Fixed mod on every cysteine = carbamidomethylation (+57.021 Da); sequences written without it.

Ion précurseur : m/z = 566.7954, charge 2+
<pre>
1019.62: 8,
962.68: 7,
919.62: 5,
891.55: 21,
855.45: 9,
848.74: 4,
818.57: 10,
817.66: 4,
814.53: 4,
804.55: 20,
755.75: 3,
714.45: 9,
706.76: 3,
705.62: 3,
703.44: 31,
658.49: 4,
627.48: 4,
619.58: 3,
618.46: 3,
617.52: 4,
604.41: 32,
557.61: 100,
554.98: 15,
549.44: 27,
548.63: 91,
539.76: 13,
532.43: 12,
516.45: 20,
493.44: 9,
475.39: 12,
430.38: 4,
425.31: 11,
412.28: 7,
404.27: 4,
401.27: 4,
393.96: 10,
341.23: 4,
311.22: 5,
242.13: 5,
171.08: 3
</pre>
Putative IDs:
* LGASTVEAQEK, probability 0.99
Modified residues: none; Chemical formula: C47H81N13O19; Monoisotopic mass: 1131.5772 Da; Error: -0.8 ppm; Intensity explained: 50%; Bonds covered: 8 of 10; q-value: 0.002; Protein: D-3-phosphoglycerate dehydrogenase (serA, A0A0H3KDB7); Protein positions: 282-292; Species: Staphylococcus aureus; Neutral mass: 1131.576 Da
Labelled peaks:
- 404.27: y3
- 475.39: y4
- 604.41: y5
- 703.44: y6
- 804.55: y7
- 891.55: y8
- 962.68: y9
- 1019.62: y10
- 171.08: b2
- 242.13: b3
- 430.38: b5
- 658.49: b7
- 393.96: y7-H2O²⁺
- 311.22: b4-H2O
- 412.28: b5-H2O
- 557.61: p-H2O²⁺

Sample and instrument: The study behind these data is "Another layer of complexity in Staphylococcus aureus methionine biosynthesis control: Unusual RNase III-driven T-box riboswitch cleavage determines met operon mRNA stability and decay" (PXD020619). Sample from Staphylococcus aureus subsp. aureus str. Newman. The sample: strain: Newman; material: cells; medium: chemically defined medium without methionine; treatment: methionine addition after methionine deprivation; dose: 10 mM methionine. The peptides result from digestion with trypsin. The fragment scans are low resolution (about ±0.5 m/z).